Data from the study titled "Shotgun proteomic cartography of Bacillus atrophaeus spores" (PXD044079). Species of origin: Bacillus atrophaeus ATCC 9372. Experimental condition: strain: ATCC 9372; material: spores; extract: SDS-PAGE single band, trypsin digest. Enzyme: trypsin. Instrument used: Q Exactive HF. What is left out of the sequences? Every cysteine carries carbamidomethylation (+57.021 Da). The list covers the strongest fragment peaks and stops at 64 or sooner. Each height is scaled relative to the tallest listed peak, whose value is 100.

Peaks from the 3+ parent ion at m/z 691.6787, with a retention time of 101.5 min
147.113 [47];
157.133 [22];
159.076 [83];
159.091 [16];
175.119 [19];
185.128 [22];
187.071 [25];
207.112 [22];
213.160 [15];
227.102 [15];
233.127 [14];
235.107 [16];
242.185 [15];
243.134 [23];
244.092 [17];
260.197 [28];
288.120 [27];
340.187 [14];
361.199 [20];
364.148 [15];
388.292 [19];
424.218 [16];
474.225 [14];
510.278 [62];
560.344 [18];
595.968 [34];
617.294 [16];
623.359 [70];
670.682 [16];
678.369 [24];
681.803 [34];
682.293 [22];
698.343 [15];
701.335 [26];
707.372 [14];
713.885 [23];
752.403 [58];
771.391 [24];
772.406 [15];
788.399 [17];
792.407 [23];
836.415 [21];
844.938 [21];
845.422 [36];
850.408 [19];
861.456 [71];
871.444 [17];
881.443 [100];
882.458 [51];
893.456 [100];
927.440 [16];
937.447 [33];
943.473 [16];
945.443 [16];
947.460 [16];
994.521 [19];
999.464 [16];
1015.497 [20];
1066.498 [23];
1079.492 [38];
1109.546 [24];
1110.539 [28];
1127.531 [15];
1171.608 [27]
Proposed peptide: TGEPFDNRVSVGIMYM(ox)IK
Match confidence: 50%
Close rivals: TGEPFDNRVSVGIM(ox)YMIK - 45%
From protein: DNA-directed RNA polymerase subunit beta (rpoB, A0ABM5M3Q1)
Residues: 1022-1039
Marked peaks for the leading candidate: 147.113 is y1, 159.076 is b2, 242.185 is y2-H2O, 260.197 is y2, 288.120 is b3, 595.968 is y15+++, 701.335 is y5, 713.885 is y12++, 771.391 is y13++, 836.415 is y14-NH3++, 844.938 is y14++, 861.456 is y15-CH4SO++, 871.444 is y7, 893.456 is y15++, 999.464 is b9-NH3